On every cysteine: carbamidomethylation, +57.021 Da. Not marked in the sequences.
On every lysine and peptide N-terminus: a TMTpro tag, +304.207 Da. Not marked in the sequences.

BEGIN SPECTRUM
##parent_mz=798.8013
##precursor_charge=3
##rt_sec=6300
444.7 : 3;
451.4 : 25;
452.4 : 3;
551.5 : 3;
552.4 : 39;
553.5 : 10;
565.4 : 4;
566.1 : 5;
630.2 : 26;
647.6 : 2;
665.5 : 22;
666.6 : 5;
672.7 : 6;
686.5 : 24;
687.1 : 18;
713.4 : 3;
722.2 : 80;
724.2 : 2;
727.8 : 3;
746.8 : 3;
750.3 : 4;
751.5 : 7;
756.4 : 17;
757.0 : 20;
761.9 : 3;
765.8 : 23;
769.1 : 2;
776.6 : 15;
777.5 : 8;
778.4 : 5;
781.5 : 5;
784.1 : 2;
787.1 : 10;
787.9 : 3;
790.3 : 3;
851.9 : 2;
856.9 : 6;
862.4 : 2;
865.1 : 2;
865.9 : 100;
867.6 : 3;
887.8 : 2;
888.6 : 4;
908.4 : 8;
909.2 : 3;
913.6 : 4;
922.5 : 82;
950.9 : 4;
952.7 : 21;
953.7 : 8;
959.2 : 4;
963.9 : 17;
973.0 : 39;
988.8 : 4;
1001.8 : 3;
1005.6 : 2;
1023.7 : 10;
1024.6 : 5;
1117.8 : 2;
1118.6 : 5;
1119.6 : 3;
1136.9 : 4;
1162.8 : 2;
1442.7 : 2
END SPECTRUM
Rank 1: IAVYHLQELASAELTK 99%
Modified residues: only the fixed ones
Elemental formula: C97[13C]14H182N22[15N]4O31
Calculated monoisotopic mass: 2393.3815 Da
Precursor mass error: +0.2 ppm
Neutral mass: 2393.382 Da
Assignments: 865.9: b13++ | 922.5: b14++ | 722.2: b10++ | 973.0: b15++ | 552.4: y2+ | 630.2: b8++ | 451.4: y1+ | 686.5: b9++ | 765.8: b11++ | 665.5: y3+ | 952.7: y6+ | 963.9: b15-H2O++ or b15-NH3++ | 756.4: b11-H2O++ | 776.6: y4-H2O+ | 553.5: y2+ isotope | 1023.7: y7+ | 751.5: b4+ | 1024.6: y7+ isotope | 666.6: y3+ isotope | 565.4: b7++ | 888.6: b5+ | 1136.9: y8+ | 1001.8: b6+ | 452.4: y1+ isotope | 647.6: y3-H2O+ | 1005.6: y7-H2O+

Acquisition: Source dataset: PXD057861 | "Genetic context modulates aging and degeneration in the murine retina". The sample was taken from Mus musculus. Proteolytic enzyme: trypsin. Instrument: Orbitrap Eclipse, CID. MS2 resolution: low (0.5 m/z tolerance).